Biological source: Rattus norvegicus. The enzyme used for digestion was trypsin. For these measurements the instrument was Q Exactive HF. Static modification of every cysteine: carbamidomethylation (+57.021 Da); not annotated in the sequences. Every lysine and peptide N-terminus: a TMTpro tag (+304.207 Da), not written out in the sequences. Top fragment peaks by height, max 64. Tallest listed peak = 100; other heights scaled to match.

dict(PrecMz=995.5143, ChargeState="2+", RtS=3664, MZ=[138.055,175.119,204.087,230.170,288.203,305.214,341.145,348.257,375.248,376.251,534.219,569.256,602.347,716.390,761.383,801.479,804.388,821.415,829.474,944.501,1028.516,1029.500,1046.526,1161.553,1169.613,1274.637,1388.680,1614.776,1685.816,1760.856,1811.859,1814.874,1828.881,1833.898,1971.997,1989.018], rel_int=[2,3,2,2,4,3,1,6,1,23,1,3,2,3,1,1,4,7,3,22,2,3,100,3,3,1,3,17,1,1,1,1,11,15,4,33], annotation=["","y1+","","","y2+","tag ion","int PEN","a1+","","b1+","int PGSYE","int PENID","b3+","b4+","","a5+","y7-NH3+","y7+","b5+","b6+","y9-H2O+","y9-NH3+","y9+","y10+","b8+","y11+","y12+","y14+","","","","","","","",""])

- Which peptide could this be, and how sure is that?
  APENIDPQPGSYEIR
How sure: 99%

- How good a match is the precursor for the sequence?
  Computed m/z 995.5137, giving +0.6 ppm error.

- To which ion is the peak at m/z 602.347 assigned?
  m/z 602.347 is identified as b3+, representing the first 3 residues (APE), charge 1+.

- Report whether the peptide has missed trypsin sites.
  No.